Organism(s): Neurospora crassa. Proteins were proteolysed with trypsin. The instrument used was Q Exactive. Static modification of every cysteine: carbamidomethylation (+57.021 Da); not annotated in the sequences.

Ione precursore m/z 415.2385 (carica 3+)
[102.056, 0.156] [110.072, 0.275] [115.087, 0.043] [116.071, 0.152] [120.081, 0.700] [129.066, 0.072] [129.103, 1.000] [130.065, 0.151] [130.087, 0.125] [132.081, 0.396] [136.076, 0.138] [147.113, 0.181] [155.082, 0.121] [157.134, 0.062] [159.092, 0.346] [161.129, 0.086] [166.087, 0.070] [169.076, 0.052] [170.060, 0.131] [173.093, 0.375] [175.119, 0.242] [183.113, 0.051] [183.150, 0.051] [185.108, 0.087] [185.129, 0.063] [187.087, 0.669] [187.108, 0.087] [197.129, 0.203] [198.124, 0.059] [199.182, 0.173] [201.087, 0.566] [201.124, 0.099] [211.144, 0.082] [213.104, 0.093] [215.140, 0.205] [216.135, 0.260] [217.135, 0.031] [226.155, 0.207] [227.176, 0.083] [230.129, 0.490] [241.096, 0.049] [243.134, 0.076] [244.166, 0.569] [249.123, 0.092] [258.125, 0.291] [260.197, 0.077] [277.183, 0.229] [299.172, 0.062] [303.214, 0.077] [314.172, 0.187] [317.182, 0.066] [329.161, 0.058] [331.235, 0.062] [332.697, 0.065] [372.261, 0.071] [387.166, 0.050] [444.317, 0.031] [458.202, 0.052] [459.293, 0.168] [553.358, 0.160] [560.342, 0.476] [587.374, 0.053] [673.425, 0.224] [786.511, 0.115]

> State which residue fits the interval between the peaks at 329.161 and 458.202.
It works out to 129.041, which fits glutamate (E) (residue mass 129.043).

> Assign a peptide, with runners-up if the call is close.
AWAELLTSKPK
How sure: 98%

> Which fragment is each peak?
147.113 = y(1) | 244.166 = y(2) | 372.261 = y(3) | 459.293 = y(4) | 560.342 = y(5) | 673.425 = y(6) | 786.511 = y(7) | 258.125 = b(2) | 329.161 = b(3) | 458.202 = b(4) | 129.103 = y(1)-H2O | 130.087 = y(1)-NH3 | 226.155 = y(2)-H2O | 230.129 = a(2) | 299.172 = internal TSK-H2O | 314.172 = internal AEL | 317.182 = internal TSK | 387.166 = internal WAE | 102.056 = E immonium | 159.092 = W immonium